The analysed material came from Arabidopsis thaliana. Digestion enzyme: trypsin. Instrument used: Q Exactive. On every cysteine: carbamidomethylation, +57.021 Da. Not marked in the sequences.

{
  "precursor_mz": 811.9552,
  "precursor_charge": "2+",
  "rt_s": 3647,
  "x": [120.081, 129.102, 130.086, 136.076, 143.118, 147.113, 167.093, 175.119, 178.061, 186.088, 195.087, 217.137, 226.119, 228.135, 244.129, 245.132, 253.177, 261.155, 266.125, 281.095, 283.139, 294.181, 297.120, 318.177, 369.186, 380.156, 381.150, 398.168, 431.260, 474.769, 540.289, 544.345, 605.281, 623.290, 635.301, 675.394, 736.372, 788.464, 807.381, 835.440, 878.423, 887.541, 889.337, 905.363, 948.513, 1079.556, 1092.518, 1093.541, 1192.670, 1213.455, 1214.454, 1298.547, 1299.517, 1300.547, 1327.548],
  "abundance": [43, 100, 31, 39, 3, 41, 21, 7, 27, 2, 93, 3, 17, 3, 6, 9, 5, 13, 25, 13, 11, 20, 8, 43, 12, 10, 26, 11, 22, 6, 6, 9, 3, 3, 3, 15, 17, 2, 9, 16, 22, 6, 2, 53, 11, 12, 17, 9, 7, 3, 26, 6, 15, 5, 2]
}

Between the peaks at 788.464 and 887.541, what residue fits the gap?
Taking the difference yields 99.077, in agreement with valine (V), residue mass 99.068.

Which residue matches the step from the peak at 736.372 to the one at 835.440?
Peak-to-peak difference 99.068; matches valine (V), residue mass 99.068.

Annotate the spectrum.
y1-H2O: 129.102
y1-NH3: 130.086
y1: 147.113
a2: 167.093
b2: 195.087
internal IM-CO: 217.137
internal NI: 228.135
y2-NH3: 244.129
internal IM: 245.132
y2: 261.155
b3: 266.125
y3: 318.177
b4: 381.150
y4: 431.260
b9++: 474.769
b10++: 540.289
y5: 544.345
b6-H2O: 605.281
b6: 623.290
y6: 675.394
b7: 736.372
y7: 788.464
b8: 835.440
y8: 887.541
b9: 948.513
b10: 1079.556
b11: 1192.670

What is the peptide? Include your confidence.
1) GHADKNIVIMLIGNK: firm, 99%

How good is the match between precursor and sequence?
The mass error is -1.0 ppm, as the calculated m/z is 811.9560.

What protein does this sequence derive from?
Ras-related protein RABA4c (RABA4C, Q9FE79), residues 115 to 129 (shared; other genes: 1).

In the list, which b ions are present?
b2, b3, b4, b6, b7, b8, b9, b10 and b11.

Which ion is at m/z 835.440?
The peak at m/z 835.440 is the ion b8, which here means the first 8 residues (GHADKNIV), charge 1+.